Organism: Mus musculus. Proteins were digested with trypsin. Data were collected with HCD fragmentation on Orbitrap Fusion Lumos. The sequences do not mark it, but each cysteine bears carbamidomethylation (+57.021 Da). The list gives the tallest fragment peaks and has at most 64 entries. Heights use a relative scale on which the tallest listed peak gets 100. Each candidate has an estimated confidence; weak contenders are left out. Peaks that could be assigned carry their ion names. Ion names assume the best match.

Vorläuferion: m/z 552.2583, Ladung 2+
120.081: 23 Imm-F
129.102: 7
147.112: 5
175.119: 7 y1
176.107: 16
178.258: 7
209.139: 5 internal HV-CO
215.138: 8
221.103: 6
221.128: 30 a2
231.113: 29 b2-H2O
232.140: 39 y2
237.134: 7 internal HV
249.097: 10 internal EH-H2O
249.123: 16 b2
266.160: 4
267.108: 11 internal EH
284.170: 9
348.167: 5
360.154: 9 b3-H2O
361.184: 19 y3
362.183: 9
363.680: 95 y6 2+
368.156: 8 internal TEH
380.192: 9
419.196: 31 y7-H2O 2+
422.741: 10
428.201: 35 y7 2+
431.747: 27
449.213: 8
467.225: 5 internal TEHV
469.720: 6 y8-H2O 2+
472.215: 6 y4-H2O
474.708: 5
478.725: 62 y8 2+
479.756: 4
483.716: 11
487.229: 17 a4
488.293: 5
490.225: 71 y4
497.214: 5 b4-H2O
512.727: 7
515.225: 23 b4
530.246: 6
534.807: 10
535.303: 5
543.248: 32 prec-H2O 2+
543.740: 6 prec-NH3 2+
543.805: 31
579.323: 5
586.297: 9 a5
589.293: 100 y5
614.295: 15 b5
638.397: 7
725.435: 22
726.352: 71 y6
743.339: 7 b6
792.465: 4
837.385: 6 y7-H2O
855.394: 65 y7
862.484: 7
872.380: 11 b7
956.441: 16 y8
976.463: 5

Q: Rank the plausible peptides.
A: FTEHVEEGR [confident]

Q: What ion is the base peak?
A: The ion observed at m/z 589.293 is y5. It represents the last 5 residues (VEEGR), charge 1+.

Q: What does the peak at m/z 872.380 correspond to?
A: The identity of the m/z 872.380 peak is b7: the first 7 residues (FTEHVEE), charge 1+.

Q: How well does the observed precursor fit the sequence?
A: The error is -2.1 ppm, given a calculated m/z of 552.2594.